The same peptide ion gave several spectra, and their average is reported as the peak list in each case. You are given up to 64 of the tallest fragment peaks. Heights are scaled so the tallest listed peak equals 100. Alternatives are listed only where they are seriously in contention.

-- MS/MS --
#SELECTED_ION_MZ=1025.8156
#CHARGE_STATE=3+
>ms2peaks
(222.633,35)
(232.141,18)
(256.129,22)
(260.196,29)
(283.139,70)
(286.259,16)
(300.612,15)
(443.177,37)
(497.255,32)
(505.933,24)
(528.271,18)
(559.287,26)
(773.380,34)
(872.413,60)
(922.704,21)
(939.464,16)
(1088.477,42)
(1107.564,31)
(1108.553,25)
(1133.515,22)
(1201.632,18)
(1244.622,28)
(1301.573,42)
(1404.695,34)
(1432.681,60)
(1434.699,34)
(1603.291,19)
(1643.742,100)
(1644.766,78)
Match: RSVTDVDSGESVSIPTEDISEPMFHQGR
Conf.: fairly confident
PTMs: none
Theoretical neutral mass: 3074.4251 Da
Matched intensity: 64%
Bond coverage: 10 of 27
Source protein: UPF0229 protein YeaH (yeaH, P76235)
Taxon: Escherichia coli
Stretches of unproven order: R1-T4, V6-D7, G9-S11, V12-I14, P15-I19, S20-E21, P22-F24, H25-Q26, G27-R28
Ion assignments:
y14 1643.742
y14 iso1 1644.766
y7 872.413
b14 1432.681
y9 1088.477
b13-18 1301.573
PTED internal 443.177
b4^2 222.633
b7 773.380
a14 1404.695
y4 497.255
b5 559.287
y20^2 1108.553
b11 1133.515
y2 232.141

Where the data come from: Taxon: Escherichia coli. For these spectra the fragmentation method was HCD.